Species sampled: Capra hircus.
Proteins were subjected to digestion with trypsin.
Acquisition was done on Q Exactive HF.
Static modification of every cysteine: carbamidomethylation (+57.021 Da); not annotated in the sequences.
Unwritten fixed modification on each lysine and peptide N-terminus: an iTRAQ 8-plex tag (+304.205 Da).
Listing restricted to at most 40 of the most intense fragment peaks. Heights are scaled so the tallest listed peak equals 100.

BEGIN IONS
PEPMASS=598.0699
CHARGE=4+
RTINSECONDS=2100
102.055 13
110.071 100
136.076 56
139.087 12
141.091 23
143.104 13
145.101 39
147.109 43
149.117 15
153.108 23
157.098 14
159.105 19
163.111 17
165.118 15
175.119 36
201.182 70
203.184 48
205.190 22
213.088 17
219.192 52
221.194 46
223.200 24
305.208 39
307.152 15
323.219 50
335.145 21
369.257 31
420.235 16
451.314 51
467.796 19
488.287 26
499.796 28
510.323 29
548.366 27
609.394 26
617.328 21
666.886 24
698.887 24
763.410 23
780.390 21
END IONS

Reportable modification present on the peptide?
Modified: yes (oxidation on M2).

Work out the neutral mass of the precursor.
It comes to 2388.250 Da, via (m/z − 1.00728) × 4.

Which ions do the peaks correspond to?
136.076,immonium Y
175.119,y1
369.257,b1^2+
499.796,b3^2+
488.287,y4
698.887,b7^2+
617.328,y5
780.390,y6
102.055,immonium E

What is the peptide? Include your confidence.
1. KM[Oxidation]NVSPDVNYEELAR 0.99